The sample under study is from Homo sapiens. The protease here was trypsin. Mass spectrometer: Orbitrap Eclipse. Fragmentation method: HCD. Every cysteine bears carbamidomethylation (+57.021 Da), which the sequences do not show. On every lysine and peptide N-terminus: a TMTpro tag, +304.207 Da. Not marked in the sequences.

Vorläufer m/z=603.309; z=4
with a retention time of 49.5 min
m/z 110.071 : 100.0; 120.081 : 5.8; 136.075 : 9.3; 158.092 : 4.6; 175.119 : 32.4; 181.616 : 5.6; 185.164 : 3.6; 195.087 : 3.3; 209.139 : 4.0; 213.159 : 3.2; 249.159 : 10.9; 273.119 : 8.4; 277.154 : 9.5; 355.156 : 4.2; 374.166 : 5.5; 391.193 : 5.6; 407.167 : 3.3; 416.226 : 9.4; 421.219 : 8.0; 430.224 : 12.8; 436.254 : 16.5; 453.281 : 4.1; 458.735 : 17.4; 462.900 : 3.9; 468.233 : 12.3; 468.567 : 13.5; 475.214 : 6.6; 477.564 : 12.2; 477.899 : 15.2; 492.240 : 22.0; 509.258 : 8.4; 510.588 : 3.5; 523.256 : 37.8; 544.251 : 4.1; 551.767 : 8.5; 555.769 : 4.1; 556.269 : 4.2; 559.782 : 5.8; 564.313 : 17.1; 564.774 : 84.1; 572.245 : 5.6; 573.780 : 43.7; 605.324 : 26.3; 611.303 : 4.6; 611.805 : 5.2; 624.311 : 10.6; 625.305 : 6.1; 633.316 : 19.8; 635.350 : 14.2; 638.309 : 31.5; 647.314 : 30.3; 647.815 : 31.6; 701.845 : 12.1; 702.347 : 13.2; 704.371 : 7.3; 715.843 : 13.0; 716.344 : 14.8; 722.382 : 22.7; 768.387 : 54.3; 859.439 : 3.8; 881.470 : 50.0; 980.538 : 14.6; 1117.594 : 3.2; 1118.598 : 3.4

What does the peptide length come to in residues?
18 residues long.

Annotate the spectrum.
175.119 y1; 391.193 y3; 492.240 y4; 605.324 y5; 768.387 y6; 881.470 y7; 980.538 y8; 1117.594 y9; 436.254 b1; 564.313 b2; 635.350 b3; 722.382 b4; 859.439 b5; 430.224 b5^2+; 458.735 b6^2+; 523.256 b7^2+; 573.780 b8^2+; 647.314 b9^2+; 715.843 b10^2+; 477.564 b10^3+; 510.588 b11^3+; 158.092 y1-17; 273.119 y2-17; 374.166 y3-17; 475.214 y4-17; 704.371 b4-18; 421.219 b5-18^2+; 564.774 b8-18^2+; 638.309 b9-18^2+; 185.164 int VL-28; 195.087 int HG; 213.159 int VL; 249.159 int LY-28; 277.154 int LY; 110.071 Imm-H; 120.081 Imm-F; 136.075 Imm-Y; 477.899 b10^3+ 13C; 647.815 b9^2+ 13C; 716.344 b10^2+ 13C; 1118.598 y9 13C

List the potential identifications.
1. MQASHGETFHVLYLTTDR	0.99

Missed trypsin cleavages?
No site was missed.

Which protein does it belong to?
Semaphorin-7A (SEMA7A, O75326), residues 416 to 433.

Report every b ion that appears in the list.
b1, b2, b3, b4, b5, b6, b7, b8, b9, b10 and b11.

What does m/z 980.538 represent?
The ion y8 accounts for m/z 980.538: the last 8 residues (VLYLTTDR), charge 1+.